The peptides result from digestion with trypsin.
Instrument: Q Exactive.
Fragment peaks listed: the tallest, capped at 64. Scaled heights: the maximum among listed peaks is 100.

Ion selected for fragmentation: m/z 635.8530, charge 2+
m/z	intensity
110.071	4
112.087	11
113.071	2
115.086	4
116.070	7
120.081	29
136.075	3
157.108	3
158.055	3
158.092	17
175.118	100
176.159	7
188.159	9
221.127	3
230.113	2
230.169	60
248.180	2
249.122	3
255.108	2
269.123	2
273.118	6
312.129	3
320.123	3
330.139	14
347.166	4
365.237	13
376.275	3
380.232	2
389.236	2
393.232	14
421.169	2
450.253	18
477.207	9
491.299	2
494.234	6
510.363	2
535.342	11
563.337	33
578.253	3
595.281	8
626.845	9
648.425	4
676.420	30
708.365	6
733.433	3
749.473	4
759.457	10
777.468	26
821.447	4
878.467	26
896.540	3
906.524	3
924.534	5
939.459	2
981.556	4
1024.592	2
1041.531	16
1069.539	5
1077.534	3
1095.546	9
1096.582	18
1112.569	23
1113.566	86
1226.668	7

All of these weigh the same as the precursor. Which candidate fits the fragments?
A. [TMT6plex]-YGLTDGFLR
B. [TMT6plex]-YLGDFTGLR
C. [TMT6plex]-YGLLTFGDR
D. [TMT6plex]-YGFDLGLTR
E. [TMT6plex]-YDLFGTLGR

Choice C ([TMT6plex]-YGLLTFGDR). Matched fragment ions of the b and y series: 8 for A, 6 for B, 15 for C, 6 for D and 4 for E.

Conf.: secure, 99%
Peak identities:
175.118 → y1
230.169 → intact tag
563.337 → b3
676.420 → b4
120.081 → imm(F)
777.468 → b5
878.467 → y8
450.253 → b2
1096.582 → b8
158.092 → y1-NH3
330.139 → y3-NH3
393.232 → b1
365.237 → a1
535.342 → a3
112.087 → imm(R-NH3)
759.457 → b5-H2O
477.207 → y4-NH3
626.845 → parent-H2O++
595.281 → y5
273.118 → y2-NH3
708.365 → y6
494.234 → y4
924.534 → b6
648.425 → a4
981.556 → b7
347.166 → y3
821.447 → y7
749.473 → a5
896.540 → a6
320.123 → FGD internal
221.127 → TF-CO internal
906.524 → b6-H2O
578.253 → y5-NH3
249.122 → TF internal
157.108 → y1-H2O
136.075 → imm(Y)
421.169 → TFGD internal